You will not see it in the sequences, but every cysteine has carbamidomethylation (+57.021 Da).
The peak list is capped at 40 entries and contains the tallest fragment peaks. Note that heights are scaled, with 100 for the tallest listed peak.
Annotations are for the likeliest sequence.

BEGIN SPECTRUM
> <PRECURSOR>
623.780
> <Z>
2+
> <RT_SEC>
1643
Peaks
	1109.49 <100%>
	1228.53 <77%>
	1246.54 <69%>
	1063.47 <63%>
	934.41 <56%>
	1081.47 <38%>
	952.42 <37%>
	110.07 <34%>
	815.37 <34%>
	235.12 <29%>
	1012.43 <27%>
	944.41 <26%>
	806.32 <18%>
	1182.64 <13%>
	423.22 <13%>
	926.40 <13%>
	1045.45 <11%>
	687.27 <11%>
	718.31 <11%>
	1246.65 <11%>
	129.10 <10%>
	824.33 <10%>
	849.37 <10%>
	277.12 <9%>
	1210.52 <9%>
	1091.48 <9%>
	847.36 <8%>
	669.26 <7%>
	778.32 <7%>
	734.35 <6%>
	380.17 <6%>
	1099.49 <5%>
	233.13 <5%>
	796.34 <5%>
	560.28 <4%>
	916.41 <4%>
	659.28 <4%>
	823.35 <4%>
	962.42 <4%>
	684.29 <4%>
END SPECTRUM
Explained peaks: immonium H (110.07) | b2 (235.12) | y2-H2O (277.12) | b3-H2O (380.17) | y3 (423.22) | y4 (560.28) | a6 (659.28) | b6-H2O (669.26) | b6 (687.27) | y6 (734.35) | a7 (796.34) | b7-H2O (806.32) | b7 (824.33) | y7 (849.37) | b8-H2O (934.41) | b8 (952.42) | y8 (1012.43) | b9 (1081.47) | y9-H2O (1091.48) | y9 (1109.49) | precursor (1246.54)
Call: HPYDSSHKEF (prob. 0.99)
PTMs: none; Formula: C56H75N15O18; Calculated mass: 1245.5415 Da; Bond coverage: 8 of 9; Source protein: NFX1-type zinc finger-containing protein 1 (ZNFX1, Q9P2E3); Neutral mass: 1245.545 Da

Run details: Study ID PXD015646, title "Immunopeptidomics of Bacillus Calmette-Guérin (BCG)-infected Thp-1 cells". No protease was added before measurement. The peptides were measured on Orbitrap Fusion Lumos.